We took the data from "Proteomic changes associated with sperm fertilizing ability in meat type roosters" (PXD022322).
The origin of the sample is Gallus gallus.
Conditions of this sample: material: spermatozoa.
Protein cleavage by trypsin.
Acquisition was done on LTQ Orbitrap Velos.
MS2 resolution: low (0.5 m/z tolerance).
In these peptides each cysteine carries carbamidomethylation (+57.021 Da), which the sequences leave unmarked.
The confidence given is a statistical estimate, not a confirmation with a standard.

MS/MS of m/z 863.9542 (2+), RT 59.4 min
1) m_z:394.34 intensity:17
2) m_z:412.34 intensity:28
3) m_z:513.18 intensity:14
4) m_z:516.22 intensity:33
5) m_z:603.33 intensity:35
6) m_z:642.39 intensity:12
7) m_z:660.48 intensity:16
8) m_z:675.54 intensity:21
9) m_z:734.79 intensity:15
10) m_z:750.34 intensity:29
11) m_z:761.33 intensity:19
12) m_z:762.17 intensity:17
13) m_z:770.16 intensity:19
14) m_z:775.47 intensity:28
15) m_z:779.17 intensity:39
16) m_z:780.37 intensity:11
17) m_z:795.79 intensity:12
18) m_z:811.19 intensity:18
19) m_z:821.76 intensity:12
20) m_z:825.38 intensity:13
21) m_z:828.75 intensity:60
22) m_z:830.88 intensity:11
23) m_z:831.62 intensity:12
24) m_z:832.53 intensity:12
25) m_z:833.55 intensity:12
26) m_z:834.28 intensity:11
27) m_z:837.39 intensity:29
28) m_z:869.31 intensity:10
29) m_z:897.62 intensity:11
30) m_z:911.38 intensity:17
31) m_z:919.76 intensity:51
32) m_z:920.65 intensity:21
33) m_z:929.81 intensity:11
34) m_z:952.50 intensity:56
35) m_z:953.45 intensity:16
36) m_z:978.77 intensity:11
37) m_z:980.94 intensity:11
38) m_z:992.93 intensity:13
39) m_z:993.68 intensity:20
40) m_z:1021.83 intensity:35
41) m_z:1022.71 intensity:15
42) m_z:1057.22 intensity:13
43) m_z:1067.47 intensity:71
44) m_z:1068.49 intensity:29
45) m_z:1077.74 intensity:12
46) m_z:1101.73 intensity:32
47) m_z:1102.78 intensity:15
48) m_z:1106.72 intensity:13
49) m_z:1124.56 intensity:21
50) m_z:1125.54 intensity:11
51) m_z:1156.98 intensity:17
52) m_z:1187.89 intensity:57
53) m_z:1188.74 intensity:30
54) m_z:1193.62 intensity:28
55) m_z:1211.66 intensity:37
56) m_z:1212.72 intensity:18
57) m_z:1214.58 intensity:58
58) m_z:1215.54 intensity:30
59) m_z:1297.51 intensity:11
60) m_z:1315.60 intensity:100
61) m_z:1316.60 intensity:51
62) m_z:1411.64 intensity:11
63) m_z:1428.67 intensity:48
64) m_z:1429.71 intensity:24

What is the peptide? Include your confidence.
GLKLTFDTTFSPNTGK (prob. 99%)

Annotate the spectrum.
516.22: y5
603.33: y6
750.34: y7
952.50: y9
1067.47: y10
1214.58: y11
1315.60: y12
1428.67: y13
779.17: y14^2+
412.34: b4
660.48: b6
775.47: b7
1124.56: b10
1211.66: b11
1411.64: y13-NH3
394.34: b4-H2O
642.39: b6-H2O
1193.62: b11-H2O
953.45: y9 M+1
1068.49: y10 M+1
1125.54: b10 M+1
1212.72: b11 M+1
1215.54: y11 M+1
1316.60: y12 M+1
1429.71: y13 M+1